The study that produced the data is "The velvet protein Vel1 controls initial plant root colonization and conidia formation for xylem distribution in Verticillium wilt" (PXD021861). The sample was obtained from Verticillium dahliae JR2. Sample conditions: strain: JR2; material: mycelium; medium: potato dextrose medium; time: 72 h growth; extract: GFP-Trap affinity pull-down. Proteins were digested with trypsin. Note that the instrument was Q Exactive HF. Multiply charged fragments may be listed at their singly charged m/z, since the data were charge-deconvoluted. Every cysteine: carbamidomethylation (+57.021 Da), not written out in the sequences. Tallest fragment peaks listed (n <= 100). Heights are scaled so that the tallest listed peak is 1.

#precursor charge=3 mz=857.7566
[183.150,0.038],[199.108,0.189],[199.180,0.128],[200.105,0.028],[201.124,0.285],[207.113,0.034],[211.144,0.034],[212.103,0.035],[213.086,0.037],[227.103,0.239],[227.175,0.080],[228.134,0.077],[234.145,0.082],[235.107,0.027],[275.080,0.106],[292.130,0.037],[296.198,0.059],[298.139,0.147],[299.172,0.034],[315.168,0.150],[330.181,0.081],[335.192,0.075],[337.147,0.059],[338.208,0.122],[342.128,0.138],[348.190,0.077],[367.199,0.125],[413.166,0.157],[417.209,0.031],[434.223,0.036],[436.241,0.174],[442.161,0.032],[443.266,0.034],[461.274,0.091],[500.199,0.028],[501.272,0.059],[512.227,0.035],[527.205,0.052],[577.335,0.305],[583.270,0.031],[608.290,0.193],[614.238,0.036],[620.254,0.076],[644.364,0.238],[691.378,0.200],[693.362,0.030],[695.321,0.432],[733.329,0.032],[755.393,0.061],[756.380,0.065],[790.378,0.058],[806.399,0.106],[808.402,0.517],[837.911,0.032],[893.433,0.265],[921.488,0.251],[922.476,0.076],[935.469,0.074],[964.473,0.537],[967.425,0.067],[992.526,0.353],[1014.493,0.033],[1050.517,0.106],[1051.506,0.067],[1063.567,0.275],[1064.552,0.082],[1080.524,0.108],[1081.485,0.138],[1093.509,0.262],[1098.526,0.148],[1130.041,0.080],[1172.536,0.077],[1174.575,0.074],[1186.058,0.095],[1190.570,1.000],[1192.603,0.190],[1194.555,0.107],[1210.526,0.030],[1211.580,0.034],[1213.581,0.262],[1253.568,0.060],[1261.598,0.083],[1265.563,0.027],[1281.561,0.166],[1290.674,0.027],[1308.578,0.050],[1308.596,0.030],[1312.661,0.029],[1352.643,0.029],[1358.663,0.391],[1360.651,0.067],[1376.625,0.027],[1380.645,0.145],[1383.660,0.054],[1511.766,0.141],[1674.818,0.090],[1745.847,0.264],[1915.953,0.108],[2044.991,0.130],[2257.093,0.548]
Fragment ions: no assignments
Putative peptide: none found